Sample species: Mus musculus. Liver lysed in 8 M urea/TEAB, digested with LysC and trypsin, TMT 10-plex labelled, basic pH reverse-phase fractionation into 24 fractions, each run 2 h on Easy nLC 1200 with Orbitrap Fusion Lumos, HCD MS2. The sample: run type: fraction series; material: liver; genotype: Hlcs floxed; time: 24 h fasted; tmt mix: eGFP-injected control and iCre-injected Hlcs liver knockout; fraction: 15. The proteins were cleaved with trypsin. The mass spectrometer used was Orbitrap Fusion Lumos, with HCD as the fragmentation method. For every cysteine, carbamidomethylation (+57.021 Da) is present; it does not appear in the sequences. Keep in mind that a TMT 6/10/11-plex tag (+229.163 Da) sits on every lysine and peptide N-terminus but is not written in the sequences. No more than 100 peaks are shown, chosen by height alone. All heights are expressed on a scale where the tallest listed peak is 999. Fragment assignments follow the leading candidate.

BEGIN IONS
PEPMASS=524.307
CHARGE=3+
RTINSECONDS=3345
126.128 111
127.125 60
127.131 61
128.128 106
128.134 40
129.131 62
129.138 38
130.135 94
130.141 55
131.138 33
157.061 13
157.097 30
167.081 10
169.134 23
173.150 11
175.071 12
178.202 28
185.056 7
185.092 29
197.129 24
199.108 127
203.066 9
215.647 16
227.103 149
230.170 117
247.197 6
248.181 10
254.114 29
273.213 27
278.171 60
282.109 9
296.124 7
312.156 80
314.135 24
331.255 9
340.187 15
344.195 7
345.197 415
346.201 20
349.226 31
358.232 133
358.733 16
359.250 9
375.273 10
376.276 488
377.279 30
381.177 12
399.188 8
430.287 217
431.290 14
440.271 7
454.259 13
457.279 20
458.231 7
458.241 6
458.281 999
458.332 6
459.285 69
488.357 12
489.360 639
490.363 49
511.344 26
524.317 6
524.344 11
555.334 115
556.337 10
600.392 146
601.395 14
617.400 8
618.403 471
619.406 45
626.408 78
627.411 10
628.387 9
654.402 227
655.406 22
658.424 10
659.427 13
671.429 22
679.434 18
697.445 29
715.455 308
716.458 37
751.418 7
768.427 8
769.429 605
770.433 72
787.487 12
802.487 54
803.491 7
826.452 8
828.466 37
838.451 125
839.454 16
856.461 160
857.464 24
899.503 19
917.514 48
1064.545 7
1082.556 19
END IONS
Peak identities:
reporter	126.128
reporter	127.125
reporter	127.131
reporter	128.128
reporter	128.134
reporter	129.131
reporter	129.138
reporter	130.135
reporter	130.141
reporter	131.138
internal SP-CO	157.097
internal SP-H2O	167.081
internal PV-CO	169.134
internal DS-CO	175.071
internal DS-H2O	185.056
internal SP	185.092
internal PV	197.129
internal PE-CO	199.108
internal DS	203.066
internal PE	227.103
cleaved tag	230.170
internal SPE-H2O	296.124
internal PVD	312.156
internal SPE	314.135
internal PEL	340.187
b1+	345.197
b1+ 13C	346.201
y4-H2O++	349.226
y4++	358.232
y4++ 13C	358.733
y1-NH3+	359.250
y1+	376.276
y1+ 13C	377.279
internal PVDS	399.188
a2+	430.287
a2+ 13C	431.290
b2-H2O+	440.271
b2+	458.281
b2+ 13C	459.285
y2+	489.360
y2+ 13C	490.363
b3+	555.334
b3+ 13C	556.337
y3-H2O+	600.392
y3-H2O+ 13C	601.395
y3+	618.403
y3+ 13C	619.406
a4+	626.408
a4+ 13C	627.411
b4+	654.402
b4+ 13C	655.406
y4-H2O+	697.445
y4+	715.455
y4+ 13C	716.458
b5-H2O+	751.418
b5+	769.429
b5+ 13C	770.433
y5+	802.487
y5+ 13C	803.491
a6+	828.466
b6-H2O+	838.451
b6-H2O+ 13C	839.454
b6+	856.461
b6+ 13C	857.464
y6-H2O+	899.503
y6+	917.514
b8-H2O+	1064.545
b8+	1082.556
Sequences that fit:
1. DIPVDSPELK: near certain, 99%
Modifications: only the fixed ones
Chemical formula: C65[13C]8H121N13[15N]2O22
Monoisotopic mass: 1569.9020 Da
Explained intensity: 94%
Neutral mass: 1569.899 Da